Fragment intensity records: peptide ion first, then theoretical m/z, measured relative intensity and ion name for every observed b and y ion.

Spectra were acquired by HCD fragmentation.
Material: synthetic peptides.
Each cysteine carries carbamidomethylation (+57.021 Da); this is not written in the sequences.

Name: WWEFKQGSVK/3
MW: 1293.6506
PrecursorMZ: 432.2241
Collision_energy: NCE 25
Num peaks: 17
147.113 21 y1
246.181 5 y2
259.650 3 y5++
323.698 5 y6++
333.213 3 y3
373.166 7 b2
390.235 26 y4
397.232 28 y7++
461.753 23 y8++
502.208 4 b3
518.293 24 y5
554.793 85 y9++
574.780 100 b9++
646.388 8 y6
649.277 2 b4
793.457 13 y7
922.499 3 y8

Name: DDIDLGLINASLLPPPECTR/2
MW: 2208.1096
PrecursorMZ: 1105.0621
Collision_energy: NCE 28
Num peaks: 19
436.197 2 y3
459.172 2 b4
572.256 1 b5
629.278 4 b6
662.293 2 y5
742.362 9 b7
759.345 6 y6
855.446 7 b8
856.398 100 y7
969.482 12 y8
1040.526 7 b10
1082.566 3 y9
1127.558 2 b11
1169.598 5 y10
1240.642 6 b12
1353.726 5 b13
1354.678 9 y12
1467.762 3 y13
1637.868 1 y15

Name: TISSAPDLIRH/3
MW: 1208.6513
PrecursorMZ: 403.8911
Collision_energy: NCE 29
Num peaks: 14
156.077 15 y1
215.139 17 b2
269.677 3 y4++
312.178 8 y2
327.190 2 y5++
375.716 100 y6++
411.235 18 y7++
425.262 11 y3
454.751 2 y8++
498.267 7 y9++
538.346 12 y4
653.373 12 y5
750.426 32 y6
821.463 4 y7

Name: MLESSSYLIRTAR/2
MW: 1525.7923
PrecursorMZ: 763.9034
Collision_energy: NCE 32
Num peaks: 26
175.119 71 y1
245.132 65 b2
246.156 13 y2
347.204 18 y3
365.240 4 y6++
374.174 24 b3
446.772 7 y7++
461.206 6 b4
490.288 11 y8++
503.305 6 y4
533.804 10 y9++
548.238 3 b5
577.320 100 y10++
641.841 30 y11++
698.383 21 y12++
729.473 8 y6
798.334 3 b7
892.536 4 y7
911.418 3 b8
979.568 7 y8
1066.600 6 y9
1153.632 11 y10
1180.603 6 b10
1281.651 6 b11
1282.675 12 y11
1352.688 23 b12

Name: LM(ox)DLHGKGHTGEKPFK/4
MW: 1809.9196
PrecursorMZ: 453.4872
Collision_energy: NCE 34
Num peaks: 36
147.113 65 y1
196.121 4 y3++
261.127 14 b2
294.181 29 y2
313.652 4 b5++
315.171 3 y8+++
335.836 2 b9+++
353.200 6 y6++
376.154 58 b3
391.234 100 y3
395.884 4 y11+++
403.724 29 y7++
406.210 2 b7++
441.570 45 y12+++
472.253 14 y8++
479.265 32 y13+++
500.764 15 y9++
503.250 14 b9++
517.607 44 y14+++
519.329 17 y4
555.612 10 b15+++
564.812 9 y10++
566.619 87 y15+++
582.285 3 b11++
593.322 71 y11++
626.297 3 b5
646.806 5 b12++
648.372 10 y5
661.852 66 y12++
705.393 54 y6
718.394 12 y13++
775.907 7 y14++
806.441 44 y7
943.500 5 y8
1000.521 7 y9
1185.637 3 y11

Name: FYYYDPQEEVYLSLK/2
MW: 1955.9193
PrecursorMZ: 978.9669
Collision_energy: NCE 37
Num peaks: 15
147.113 17 y1
260.197 11 y2
311.139 100 b2
347.229 28 y3
460.313 19 y4
474.202 10 b3
603.324 5 y10++
623.376 32 y5
722.445 11 y6
851.487 7 y7
980.530 8 y8
1108.589 3 y9
1205.641 21 y10
1320.668 4 y11
1483.731 2 y12

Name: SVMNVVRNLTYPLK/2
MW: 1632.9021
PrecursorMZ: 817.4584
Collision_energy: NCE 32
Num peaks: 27
147.113 30 y1
187.108 8 b2
260.197 10 y2
318.148 3 b3
357.250 100 y3
432.191 5 b4
450.740 3 b8++
520.313 17 y4
531.260 6 b5
557.805 7 b10++
621.361 5 y5
630.328 8 b6
658.888 2 y11++
687.864 3 b12++
724.408 11 y12++
786.429 4 b7
848.488 2 y7
900.472 6 b8
1004.589 5 y8
1013.556 8 b9
1103.657 9 y9
1114.604 27 b10
1202.726 3 y10
1277.667 75 b11
1316.769 3 y11
1447.809 3 y12
1487.804 9 b13

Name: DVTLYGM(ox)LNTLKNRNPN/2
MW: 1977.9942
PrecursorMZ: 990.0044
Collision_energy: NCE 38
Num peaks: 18
215.103 66 b2
230.114 24 y2
316.150 100 b3
344.156 2 y3
429.234 12 b4
500.258 16 y4
535.789 2 y9++
614.300 30 y5
649.319 5 b6
694.359 2 y12++
742.395 24 y6
775.891 2 y13++
855.480 16 y7
956.527 20 y8
1070.570 26 y9
1183.654 20 y10
1387.711 7 y12
1550.774 5 y13

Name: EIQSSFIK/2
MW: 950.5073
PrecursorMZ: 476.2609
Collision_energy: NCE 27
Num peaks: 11
147.113 21 y1
243.134 9 b2
260.197 15 y2
355.198 13 y6++
371.193 2 b3
407.265 10 y3
411.740 3 y7++
494.297 21 y4
545.257 2 b5
581.329 100 y5
709.388 77 y6

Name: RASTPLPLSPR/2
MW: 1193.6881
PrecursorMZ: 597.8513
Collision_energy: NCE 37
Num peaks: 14
175.119 100 y1
257.143 6 b5++
272.172 14 y2
359.204 6 y3
362.211 11 b7++
416.225 9 b4
569.341 20 y5
626.362 54 b6
779.477 31 y7
836.499 14 b8
880.525 6 y8
967.557 17 y9
1020.584 3 b10
1038.594 26 y10

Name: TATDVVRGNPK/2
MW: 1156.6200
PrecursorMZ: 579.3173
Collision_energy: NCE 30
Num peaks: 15
147.113 54 y1
173.092 83 b2
244.166 98 y2
274.140 14 b3
385.238 20 y7++
389.167 16 b4
442.751 12 y8++
488.235 8 b5
493.275 100 y9++
528.793 45 y10++
670.399 35 y6
769.468 30 y7
884.495 46 y8
914.469 87 b9
985.543 81 y9

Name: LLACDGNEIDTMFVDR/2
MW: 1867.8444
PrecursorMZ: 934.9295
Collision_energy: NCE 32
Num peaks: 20
175.119 38 y1
227.175 78 b2
290.146 26 y2
298.213 20 b3
389.214 21 y3
536.283 46 y4
573.270 4 b5
667.323 22 y5
768.371 83 y6
786.327 6 y13++
873.377 6 b8
883.398 100 y7
996.482 80 y8
1125.525 49 y9
1239.567 26 y10
1296.589 89 y11
1411.616 77 y12
1480.645 3 b13
1571.646 45 y13
1642.684 54 y14

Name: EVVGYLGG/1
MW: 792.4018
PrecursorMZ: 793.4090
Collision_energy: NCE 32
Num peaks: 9
229.118 95 b2
246.145 66 y3
328.187 26 b3
385.208 100 b4
409.208 16 y4
466.230 7 y5
548.271 57 b5
565.298 14 y6
661.356 9 b6